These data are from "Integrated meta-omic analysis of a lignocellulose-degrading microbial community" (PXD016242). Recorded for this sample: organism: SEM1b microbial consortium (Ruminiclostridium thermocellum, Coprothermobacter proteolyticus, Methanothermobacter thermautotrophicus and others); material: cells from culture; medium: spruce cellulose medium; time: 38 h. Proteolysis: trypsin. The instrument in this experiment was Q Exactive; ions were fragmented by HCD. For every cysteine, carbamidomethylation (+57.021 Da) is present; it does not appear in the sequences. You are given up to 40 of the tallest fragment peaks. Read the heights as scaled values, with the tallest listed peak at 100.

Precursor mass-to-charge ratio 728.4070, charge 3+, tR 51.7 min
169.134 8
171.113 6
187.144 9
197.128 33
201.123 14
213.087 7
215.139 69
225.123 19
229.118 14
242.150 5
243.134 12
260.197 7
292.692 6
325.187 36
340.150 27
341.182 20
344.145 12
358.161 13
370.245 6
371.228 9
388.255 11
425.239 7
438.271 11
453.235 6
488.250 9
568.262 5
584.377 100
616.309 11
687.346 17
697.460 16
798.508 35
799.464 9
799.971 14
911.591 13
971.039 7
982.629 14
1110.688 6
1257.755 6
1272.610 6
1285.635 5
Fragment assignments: y5 (584.377); a2 (215.139); int. PVQ (325.187); y7 (798.508); int. PV (197.128); b3-H2O (340.150); int. PDK (341.182); b2-H2O (225.123); int. PDKFQA (687.346); y6 (697.460); int. ID-CO (201.123); int. ID (229.118); y14++ 13C (799.971); y9 (982.629); b3 (358.161); y8 (911.591); b2 (243.134); int. DLD (344.145); y3 (388.255); int. IPVQ (438.271); int. PDKFQ (616.309); y14++ (799.464); int. PDKF (488.250); y3-NH3 (371.228); int. PV-CO (169.134); y2 (260.197); y17++ (971.039); int. DP (213.087); y3-H2O (370.245); y10 (1110.688); b11 (1272.610); y5++ (292.692); y11 (1257.755); b4-H2O (453.235); b5-H2O (568.262); int. QL (242.150)
Hits: {"EIDLDPDKFQAITIPVQLK": "almost certain"}
Modified residues: none
Chemical formula: C100H163N23O31
Matched intensity: 96%
Bonds covered: 12 of 18
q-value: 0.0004
Source protein: Neutral ceramidase (COPRO5265_1503, B5Y681)
Protein's organism: Coprothermobacter proteolyticus
Neutral mass: 2182.199 Da
Order not fixed by the main ion series: E1-I2, L4-D5, P6-K8, P15-V16, L18-K19